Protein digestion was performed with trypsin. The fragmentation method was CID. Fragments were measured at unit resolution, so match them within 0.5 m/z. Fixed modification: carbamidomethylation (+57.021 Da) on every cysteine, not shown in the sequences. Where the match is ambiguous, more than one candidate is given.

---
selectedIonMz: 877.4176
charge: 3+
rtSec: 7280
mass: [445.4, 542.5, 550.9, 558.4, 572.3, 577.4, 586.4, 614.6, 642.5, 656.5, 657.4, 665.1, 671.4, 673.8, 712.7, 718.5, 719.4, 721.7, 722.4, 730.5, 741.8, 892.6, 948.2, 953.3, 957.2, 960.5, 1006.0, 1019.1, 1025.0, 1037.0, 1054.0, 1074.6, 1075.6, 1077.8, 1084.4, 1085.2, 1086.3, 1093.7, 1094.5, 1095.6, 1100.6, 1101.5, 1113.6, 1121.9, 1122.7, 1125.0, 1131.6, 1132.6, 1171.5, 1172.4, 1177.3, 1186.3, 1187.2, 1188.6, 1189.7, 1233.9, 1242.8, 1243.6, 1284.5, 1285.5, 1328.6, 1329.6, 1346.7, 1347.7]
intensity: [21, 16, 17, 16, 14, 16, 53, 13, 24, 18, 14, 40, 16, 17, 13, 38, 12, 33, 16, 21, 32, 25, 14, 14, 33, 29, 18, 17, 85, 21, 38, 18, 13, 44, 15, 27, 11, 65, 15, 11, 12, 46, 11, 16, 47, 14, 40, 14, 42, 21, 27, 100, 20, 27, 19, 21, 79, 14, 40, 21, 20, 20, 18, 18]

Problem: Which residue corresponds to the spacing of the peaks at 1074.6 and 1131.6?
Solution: The residue matching the gap of 57.0 is glycine (G), residue mass 57.0.

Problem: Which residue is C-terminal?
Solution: The residue is lysine (K).

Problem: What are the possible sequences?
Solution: NCDHDPVDFAIGTGGNLECLGKLK (confident, 99%)

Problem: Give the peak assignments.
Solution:
- 1186.3: b22++
- 1242.8: b23++
- 1093.7: b20++
- 586.4: b10++
- 1171.5: b10
- 1284.5: b11
- 1131.6: y10
- 718.5: y6
- 957.2: b18++
- 721.7: b13++
- 960.5: y8
- 1188.6: y11
- 892.6: b17++
- 1285.5: b11 13C
- 730.5: y14++
- 1037.0: b19++
- 1172.4: b10 13C
- 445.4: y4
- 1189.7: y11 13C
- 1074.6: y9
- 1346.7: y13
- 1347.7: y13 13C
- 550.9: b9++
- 673.8: y13++
- 558.4: y5
- 671.4: b12++
- 953.3: b8
- 1132.6: y10 13C
- 1075.6: y9 13C
- 719.4: y6 13C
- 1113.6: y10-H2O or b21-NH3++